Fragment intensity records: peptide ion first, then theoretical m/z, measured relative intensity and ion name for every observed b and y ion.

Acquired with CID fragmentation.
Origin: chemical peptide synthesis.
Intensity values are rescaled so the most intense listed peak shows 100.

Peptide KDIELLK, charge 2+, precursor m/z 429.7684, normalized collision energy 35
147.113 / 9 y1
244.129 / 2 b2
260.197 / 5 y2
356.716 / 1 b6++
357.213 / 3 b3
373.281 / 12 y3
486.256 / 4 b4
502.324 / 5 y4
599.340 / 6 b5
615.408 / 23 y5
712.424 / 24 b6
730.435 / 100 y6

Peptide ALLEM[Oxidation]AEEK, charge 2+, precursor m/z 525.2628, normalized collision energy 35
185.128 / 22 b2
276.155 / 8 y2
298.213 / 12 b3
376.660 / 6 y6++
405.198 / 7 y3
427.255 / 6 b4
433.202 / 100 y7++
476.235 / 9 y4
489.744 / 10 y8++
574.291 / 4 b5
623.271 / 19 y5
645.328 / 7 b6
752.313 / 61 y6
774.370 / 12 b7
865.397 / 95 y7
903.413 / 12 b8

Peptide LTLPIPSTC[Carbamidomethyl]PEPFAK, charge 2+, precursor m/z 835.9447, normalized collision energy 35
425.276 / 5 b4
462.271 / 4 y4
538.360 / 11 b5
567.268 / 46 y10++
672.337 / 96 y12++
688.366 / 6 y6
728.879 / 40 y13++
848.397 / 3 y7
949.445 / 2 y8
983.523 / 2 b9
1036.477 / 2 y9
1133.530 / 100 y10
1209.618 / 4 b11
1246.614 / 3 y11
1343.666 / 28 y12
1524.777 / 1 b14

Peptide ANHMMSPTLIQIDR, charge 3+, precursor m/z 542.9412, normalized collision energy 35
175.119 / 3 y1
266.148 / 6 y4++
290.146 / 9 y2
323.146 / 15 b3
379.232 / 7 y6++
385.160 / 2 b7++
403.230 / 33 y3
429.756 / 3 y7++
435.683 / 5 b8++
454.187 / 5 b4
478.282 / 18 y8++
492.225 / 59 b9++
521.798 / 6 y9++
531.289 / 100 y4
548.768 / 27 b10++
585.227 / 4 b5
612.797 / 23 b11++
644.373 / 42 y5
652.839 / 2 y11++
669.339 / 20 b12++
672.259 / 11 b6
721.368 / 2 y12++
726.852 / 3 b13++
757.457 / 6 y6
858.504 / 2 y7
870.360 / 6 b8
983.444 / 15 b9
1096.528 / 3 b10

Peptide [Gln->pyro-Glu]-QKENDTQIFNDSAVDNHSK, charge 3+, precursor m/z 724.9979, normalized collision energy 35
234.145 / 7 y2
240.134 / 7 b2
243.127 / 4 y4++
299.627 / 3 b5++
300.640 / 3 y5++
350.151 / 15 b6++
369.177 / 7 b3
371.204 / 7 y3
385.693 / 5 y7++
414.180 / 4 b7++
429.209 / 35 y8++
470.722 / 8 b8++
483.220 / 11 b4
485.247 / 27 y4
486.723 / 12 y9++
544.256 / 18 b9++
598.247 / 40 b5
600.274 / 81 y5
601.278 / 28 b10++
617.278 / 88 y11++
658.791 / 13 b11++
673.820 / 47 y12++
699.294 / 100 b6
702.307 / 27 b12++
737.850 / 5 y13++
770.379 / 56 y7
787.360 / 3 b14++
788.374 / 59 y14++
827.353 / 46 b7
844.874 / 3 b15++
845.887 / 20 y15++
857.411 / 54 y8
902.908 / 29 y16++
940.437 / 85 b8
967.430 / 32 y17++
970.424 / 16 b17++
972.438 / 40 y9
1013.940 / 13 b18++
1086.481 / 41 y10
1087.505 / 48 b9
1201.548 / 8 b10
1233.549 / 16 y11
1316.575 / 12 b11
1346.634 / 3 y12
1403.607 / 2 b12
1474.645 / 5 b13
1688.740 / 1 b15